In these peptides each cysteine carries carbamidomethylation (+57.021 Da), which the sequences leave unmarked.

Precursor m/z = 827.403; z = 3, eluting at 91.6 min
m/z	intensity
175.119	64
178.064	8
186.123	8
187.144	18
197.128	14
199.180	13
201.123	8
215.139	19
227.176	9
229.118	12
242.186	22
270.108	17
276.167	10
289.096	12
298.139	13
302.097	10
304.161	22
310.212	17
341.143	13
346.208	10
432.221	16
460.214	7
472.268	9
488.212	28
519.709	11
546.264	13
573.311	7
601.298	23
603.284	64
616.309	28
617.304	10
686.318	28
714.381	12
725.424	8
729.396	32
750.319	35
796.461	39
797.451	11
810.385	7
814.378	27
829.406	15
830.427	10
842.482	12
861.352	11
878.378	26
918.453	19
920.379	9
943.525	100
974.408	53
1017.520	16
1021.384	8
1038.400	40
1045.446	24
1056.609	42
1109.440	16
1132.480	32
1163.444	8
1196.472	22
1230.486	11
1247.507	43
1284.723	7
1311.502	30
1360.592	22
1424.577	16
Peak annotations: {"175.119": "y1", "304.161": "y2", "432.221": "y3", "546.264": "y4", "603.284": "y5", "750.319": "y6", "878.378": "y7", "1038.400": "y8", "519.709": "y8(2+)", "1109.440": "y9", "1196.472": "y10", "1311.502": "y11", "1424.577": "y12", "215.139": "b2", "725.424": "b7", "796.461": "b8", "943.525": "b9", "472.268": "b9(2+)", "1056.609": "b10", "1284.723": "b12", "686.318": "y6-CH4SO", "814.378": "y7-CH4SO", "861.352": "y7-NH3", "974.408": "y8-CH4SO", "1021.384": "y8-NH3", "1045.446": "y9-CH4SO", "1132.480": "y10-CH4SO", "1247.507": "y11-CH4SO", "1360.592": "y12-CH4SO", "197.128": "b2-H2O", "310.212": "b3-H2O", "187.144": "a2", "199.180": "IL-CO internal", "201.123": "LD-CO internal", "227.176": "IL internal", "229.118": "LD internal", "242.186": "LK internal", "270.108": "PGD internal", "289.096": "CQ internal", "341.143": "PGDA internal", "488.212": "PGDAF internal", "601.298": "PGDAFI internal"}
Plausible peptides:
1) ITLKPGDAFILDSACQM[+15.9949]GNQER, near certain, 99%
Molecular formula: C104H170N30O36S2; Share of listed intensity explained: 79%; Backbone bonds with an ion: 16 of 21; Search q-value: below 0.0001; Protein match: Pyruvate kinase (pykA1, Q1LR38); Residues: 83-104; Taxon: Cupriavidus metallidurans; Observed mass: 2479.187 Da

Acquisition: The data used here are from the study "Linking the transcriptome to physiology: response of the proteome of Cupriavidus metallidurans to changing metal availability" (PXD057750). In terms of species, the sample is from Cupriavidus metallidurans CH34. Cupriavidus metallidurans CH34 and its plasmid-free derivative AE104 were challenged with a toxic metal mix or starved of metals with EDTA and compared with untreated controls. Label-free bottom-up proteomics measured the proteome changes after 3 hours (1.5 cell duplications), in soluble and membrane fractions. Sample details: medium: Tris-buffered mineral salt medium with sodium gluconate. Digestion of the proteins employed trypsin. The fragmentation method was HCD, and the measurements were made on Orbitrap Exploris 480.